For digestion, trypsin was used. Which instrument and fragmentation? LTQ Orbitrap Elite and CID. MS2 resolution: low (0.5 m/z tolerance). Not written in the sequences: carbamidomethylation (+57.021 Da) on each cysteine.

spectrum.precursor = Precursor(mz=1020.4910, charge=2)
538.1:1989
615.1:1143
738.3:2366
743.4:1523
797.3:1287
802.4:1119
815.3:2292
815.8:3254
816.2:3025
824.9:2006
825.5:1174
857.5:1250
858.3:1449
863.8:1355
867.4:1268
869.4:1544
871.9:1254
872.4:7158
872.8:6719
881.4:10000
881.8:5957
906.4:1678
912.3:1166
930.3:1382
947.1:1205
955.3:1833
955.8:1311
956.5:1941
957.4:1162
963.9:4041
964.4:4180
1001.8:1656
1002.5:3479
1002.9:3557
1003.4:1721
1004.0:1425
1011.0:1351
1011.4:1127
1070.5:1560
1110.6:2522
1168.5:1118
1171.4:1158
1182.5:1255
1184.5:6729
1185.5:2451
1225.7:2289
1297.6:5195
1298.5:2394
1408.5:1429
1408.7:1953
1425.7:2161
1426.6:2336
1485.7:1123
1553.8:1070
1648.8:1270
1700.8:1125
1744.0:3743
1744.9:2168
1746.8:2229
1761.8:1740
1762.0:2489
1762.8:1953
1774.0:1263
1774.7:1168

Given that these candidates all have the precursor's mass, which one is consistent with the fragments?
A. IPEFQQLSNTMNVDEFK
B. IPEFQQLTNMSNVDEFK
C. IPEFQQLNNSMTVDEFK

Option C.

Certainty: 0.99
Matched peaks:
- y6, 738.3
- b6, 743.4
- y7, 869.4
- y8, 956.5
- y8 13C, 957.4
- y16++, 964.4
- precursor-H2O++, 1011.4
- y9, 1070.5
- b10, 1171.4
- y10, 1184.5
- y10 13C, 1185.5
- y11, 1297.6
- y11 13C, 1298.5
- y12, 1425.7
- y12 13C, 1426.6
- b13-NH3, 1485.7
- y13, 1553.8
- y14, 1700.8
- b15, 1746.8